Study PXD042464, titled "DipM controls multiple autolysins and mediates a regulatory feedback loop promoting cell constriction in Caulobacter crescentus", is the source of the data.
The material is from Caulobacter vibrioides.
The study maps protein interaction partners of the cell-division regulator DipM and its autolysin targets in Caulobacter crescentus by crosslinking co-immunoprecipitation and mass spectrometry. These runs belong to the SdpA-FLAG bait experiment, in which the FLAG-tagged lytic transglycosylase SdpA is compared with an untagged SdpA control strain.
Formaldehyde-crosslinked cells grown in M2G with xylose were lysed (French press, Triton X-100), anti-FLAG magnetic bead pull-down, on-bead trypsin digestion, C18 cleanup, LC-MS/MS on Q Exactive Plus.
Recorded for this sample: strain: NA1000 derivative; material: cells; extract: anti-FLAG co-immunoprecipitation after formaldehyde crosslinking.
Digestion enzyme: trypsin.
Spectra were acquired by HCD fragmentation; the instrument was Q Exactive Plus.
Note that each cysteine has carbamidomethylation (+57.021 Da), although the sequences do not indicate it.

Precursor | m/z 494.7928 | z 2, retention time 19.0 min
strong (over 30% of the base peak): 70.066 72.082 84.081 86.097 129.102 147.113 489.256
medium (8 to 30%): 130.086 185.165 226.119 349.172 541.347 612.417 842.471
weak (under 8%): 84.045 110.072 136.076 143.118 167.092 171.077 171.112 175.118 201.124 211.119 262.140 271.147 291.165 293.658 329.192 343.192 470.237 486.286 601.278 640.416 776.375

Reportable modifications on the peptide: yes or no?
No, nothing to report.

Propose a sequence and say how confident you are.
1) RALLSVSDK (0.99)

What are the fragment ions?
y1 147.113; y2 262.140; y3 349.172; b5 541.347; b6 640.416; b8 842.471; y1-H2O 129.102; y1-NH3 130.086; b2-NH3 211.119; a6 612.417; prec-NH3²⁺ 486.286; int. LS 201.124; immonium V 72.082; immonium K-NH3 84.081; immonium L/I 86.097